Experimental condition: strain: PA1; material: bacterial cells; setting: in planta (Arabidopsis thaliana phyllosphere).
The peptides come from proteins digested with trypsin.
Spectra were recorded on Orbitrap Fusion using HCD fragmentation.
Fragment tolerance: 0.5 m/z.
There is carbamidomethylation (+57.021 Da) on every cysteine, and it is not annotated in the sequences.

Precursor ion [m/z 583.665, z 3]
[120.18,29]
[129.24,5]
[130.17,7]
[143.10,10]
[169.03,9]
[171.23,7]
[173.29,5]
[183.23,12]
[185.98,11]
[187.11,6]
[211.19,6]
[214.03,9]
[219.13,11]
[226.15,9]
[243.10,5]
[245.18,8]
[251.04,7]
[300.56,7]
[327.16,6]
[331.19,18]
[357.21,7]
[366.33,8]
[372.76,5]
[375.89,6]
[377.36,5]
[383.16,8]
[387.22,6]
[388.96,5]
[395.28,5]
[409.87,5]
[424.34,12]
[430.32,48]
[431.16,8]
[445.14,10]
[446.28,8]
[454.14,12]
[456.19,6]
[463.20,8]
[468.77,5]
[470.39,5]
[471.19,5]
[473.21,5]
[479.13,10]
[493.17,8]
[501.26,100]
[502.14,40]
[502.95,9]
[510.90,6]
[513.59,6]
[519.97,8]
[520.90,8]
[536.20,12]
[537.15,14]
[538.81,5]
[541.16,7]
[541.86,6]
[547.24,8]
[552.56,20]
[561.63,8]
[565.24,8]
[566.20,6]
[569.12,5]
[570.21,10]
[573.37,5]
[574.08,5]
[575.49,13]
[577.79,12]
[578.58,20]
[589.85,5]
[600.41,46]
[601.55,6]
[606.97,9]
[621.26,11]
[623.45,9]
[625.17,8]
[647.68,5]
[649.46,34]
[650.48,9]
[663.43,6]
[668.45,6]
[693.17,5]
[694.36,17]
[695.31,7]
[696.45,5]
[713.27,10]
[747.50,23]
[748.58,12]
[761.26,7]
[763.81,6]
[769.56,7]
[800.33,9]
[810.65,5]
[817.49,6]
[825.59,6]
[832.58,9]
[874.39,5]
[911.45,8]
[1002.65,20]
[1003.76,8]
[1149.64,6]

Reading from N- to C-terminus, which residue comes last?
Arginine, i.e. R.

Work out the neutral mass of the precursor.
1747.973 Da = 3 × (m/z − 1.00728).

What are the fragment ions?
y3 at 331.19, y4 at 430.32, y5 at 501.26, y6 at 600.41, y7 at 747.50, b2 at 171.23, b5 at 536.20, b6 at 649.46, b8 at 817.49, b9 at 874.39, b10 at 1002.65, b11 at 1149.64, b11(2+) at 575.49, a2 at 143.10, parent-H2O(3+) at 577.79, F immonium at 120.18, y4+i at 431.16, y5+i at 502.14, y6+i at 601.55, b6+i at 650.48, y7+i at 748.58

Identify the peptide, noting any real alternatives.
GLDLHIPAGQFVAVVGR
Confidence: confident, 99%

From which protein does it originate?
ATP-binding cassette domain-containing protein (KEC54_18735, A0AAX3WAJ1), residues 41 to 57; number of other genes with the same peptide: 1.

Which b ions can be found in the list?
b2, b5, b6, b8, b9, b10 and b11.